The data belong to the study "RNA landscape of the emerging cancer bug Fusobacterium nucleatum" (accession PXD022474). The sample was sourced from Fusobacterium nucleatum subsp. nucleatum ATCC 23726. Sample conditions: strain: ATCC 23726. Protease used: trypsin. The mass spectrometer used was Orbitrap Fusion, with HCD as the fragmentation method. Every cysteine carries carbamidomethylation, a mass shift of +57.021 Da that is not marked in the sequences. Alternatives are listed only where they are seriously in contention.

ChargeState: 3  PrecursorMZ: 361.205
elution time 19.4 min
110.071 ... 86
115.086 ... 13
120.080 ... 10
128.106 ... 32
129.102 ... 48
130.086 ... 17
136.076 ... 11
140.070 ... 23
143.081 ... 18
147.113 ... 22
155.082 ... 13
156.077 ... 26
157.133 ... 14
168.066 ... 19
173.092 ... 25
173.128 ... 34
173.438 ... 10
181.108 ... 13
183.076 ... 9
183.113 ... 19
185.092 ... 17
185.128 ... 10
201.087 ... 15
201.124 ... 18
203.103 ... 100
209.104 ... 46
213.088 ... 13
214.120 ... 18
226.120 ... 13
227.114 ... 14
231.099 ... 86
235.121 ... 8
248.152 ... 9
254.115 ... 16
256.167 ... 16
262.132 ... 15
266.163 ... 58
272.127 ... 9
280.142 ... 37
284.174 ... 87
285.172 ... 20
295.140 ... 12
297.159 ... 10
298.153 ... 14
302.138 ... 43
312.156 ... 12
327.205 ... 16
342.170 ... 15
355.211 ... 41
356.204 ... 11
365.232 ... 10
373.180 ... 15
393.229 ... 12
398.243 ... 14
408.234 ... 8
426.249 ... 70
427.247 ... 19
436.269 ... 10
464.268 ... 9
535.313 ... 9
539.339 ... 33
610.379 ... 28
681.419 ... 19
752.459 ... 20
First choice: VTEAAALAAHK
P(correct): 99%
Mods: none; Formula: C47H80N14O15; Calculated mass: 1080.5928 Da; Backbone bonds with an ion: 9 of 10; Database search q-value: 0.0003; From protein: Fructose-1,6-bisphosphatase (glpX, D5RCD7); Observed mass: 1080.593 Da; Residues the ladder does not order: V1-T2
Fragment matches:
110.071 ... 86 [immonium H]
115.086 ... 13 [?]
120.080 ... 10 [?]
128.106 ... 32 [?]
129.102 ... 48 [y1-H2O]
130.086 ... 17 [y1-NH3]
136.076 ... 11 [?]
140.070 ... 23 [?]
143.081 ... 18 [?]
147.113 ... 22 [y1]
155.082 ... 13 [?]
156.077 ... 26 [?]
157.133 ... 14 [?]
168.066 ... 19 [?]
173.092 ... 25 [?]
173.128 ... 34 [a2]
173.438 ... 10 [?]
181.108 ... 13 [?]
183.076 ... 9 [?]
183.113 ... 19 [b2-H2O]
185.092 ... 17 [?]
185.128 ... 10 [?]
201.087 ... 15 [?]
201.124 ... 18 [b2]
203.103 ... 100 [?]
209.104 ... 46 [?]
213.088 ... 13 [?]
214.120 ... 18 [internal AAA]
226.120 ... 13 [?]
227.114 ... 14 [?]
231.099 ... 86 [?]
235.121 ... 8 [?]
248.152 ... 9 [?]
254.115 ... 16 [internal EAA-H2O]
256.167 ... 16 [internal AAL]
262.132 ... 15 [?]
266.163 ... 58 [y2-H2O]
272.127 ... 9 [internal EAA]
280.142 ... 37 [internal AAH]
284.174 ... 87 [y2]
285.172 ... 20 [?]
295.140 ... 12 [?]
297.159 ... 10 [?]
298.153 ... 14 [?]
302.138 ... 43 [internal TEA]
312.156 ... 12 [b3-H2O]
327.205 ... 16 [internal AAAL]
342.170 ... 15 [?]
355.211 ... 41 [y3]
356.204 ... 11 [?]
365.232 ... 10 [?]
373.180 ... 15 [?]
393.229 ... 12 [internal LAAH]
398.243 ... 14 [?]
408.234 ... 8 [?]
426.249 ... 70 [y4]
427.247 ... 19 [?]
436.269 ... 10 [?]
464.268 ... 9 [?]
535.313 ... 9 [?]
539.339 ... 33 [y5]
610.379 ... 28 [y6]
681.419 ... 19 [y7]
752.459 ... 20 [y8]